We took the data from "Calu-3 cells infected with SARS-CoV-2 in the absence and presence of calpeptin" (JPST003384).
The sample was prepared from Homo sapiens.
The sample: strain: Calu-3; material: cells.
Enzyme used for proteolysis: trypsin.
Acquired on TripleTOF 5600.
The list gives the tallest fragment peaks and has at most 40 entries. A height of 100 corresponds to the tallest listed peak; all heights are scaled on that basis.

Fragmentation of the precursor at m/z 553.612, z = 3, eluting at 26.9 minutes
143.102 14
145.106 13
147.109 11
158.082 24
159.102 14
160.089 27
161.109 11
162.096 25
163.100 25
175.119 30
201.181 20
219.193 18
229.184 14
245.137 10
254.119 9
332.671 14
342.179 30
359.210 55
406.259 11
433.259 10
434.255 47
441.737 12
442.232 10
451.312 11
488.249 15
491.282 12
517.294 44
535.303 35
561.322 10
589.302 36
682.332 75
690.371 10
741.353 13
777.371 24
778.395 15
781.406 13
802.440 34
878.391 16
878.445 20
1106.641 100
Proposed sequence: [iTRAQ8plex]-ETM[Oxidation]VTSTTEPSR
Match probability: 0.99
Next best: n/a
PTMs: an iTRAQ 8-plex tag on the N-terminus and oxidation on M3 | Chemical formula: C60[13C]7H115N18[15N]O27S | Intensity explained: 44% | Bonds covered: 9 of 11 | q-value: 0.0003 | Order taken from the database: S6-T7, P10-S11
Peak assignments:
mz,ion
175.12,y1
359.21,y3
488.25,y4
589.30,y5
777.37,y7
434.26,b1
535.30,b2
682.33,b3
781.41,b4
342.18,y3-NH3
517.29,b2-H2O
406.26,a1